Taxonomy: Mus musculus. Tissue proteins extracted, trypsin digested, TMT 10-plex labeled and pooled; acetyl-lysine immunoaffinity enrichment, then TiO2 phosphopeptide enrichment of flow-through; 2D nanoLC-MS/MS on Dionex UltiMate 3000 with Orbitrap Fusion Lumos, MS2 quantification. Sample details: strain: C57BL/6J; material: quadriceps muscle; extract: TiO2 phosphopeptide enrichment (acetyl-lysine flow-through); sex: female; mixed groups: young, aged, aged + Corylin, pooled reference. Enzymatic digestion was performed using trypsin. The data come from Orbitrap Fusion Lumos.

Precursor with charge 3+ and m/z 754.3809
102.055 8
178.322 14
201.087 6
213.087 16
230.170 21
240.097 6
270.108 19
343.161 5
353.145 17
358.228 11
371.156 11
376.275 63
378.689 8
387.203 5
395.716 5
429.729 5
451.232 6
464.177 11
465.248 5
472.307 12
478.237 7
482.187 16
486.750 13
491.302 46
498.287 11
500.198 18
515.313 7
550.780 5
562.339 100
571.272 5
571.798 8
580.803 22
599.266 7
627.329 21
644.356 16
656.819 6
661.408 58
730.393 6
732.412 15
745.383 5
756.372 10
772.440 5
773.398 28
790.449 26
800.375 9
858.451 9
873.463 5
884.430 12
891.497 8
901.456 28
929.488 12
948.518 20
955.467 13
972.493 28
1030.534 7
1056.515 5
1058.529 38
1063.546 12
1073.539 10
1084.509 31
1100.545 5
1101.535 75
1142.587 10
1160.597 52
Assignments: 376.275 -> y1; 491.302 -> y2; 562.339 -> y3; 661.408 -> y4; 790.449 -> y5; 891.497 -> y6; 948.518 -> y7; 1063.546 -> y8; 1160.597 -> y9; 580.803 -> y9++; 358.228 -> b1; 515.313 -> b2; 644.356 -> b3; 773.398 -> b4; 387.203 -> b4++; 901.456 -> b5; 451.232 -> b5++; 972.493 -> b6; 486.750 -> b6++; 1101.535 -> b7; 772.440 -> y5-H2O; 1142.587 -> y9-H2O; 571.798 -> y9-H2O++; 498.287 -> b2-NH3; 627.329 -> b3-NH3; 756.372 -> b4-NH3; 378.689 -> b4-NH3++; 884.430 -> b5-NH3; 955.467 -> b6-NH3; 478.237 -> b6-NH3++; 1084.509 -> b7-NH3; 873.463 -> a5; 1073.539 -> a7; 201.087 -> internal AE; 213.087 -> internal PD; 270.108 -> internal PDG; 371.156 -> internal PDGT; 500.198 -> internal PDGTE; 599.266 -> internal PDGTEV; 102.055 -> imm E; 230.170 -> intact tag
Shortlist:
1. (+229.16)-QR(+0.98)EEQAEPDGTEVADK(+229.16) - 80%
2. (+229.16)-Q(+0.98)REEQAEPDGTEVADK(+229.16) - 10%
These differ only in where the modification sits.
Observed mass: 2260.121 Da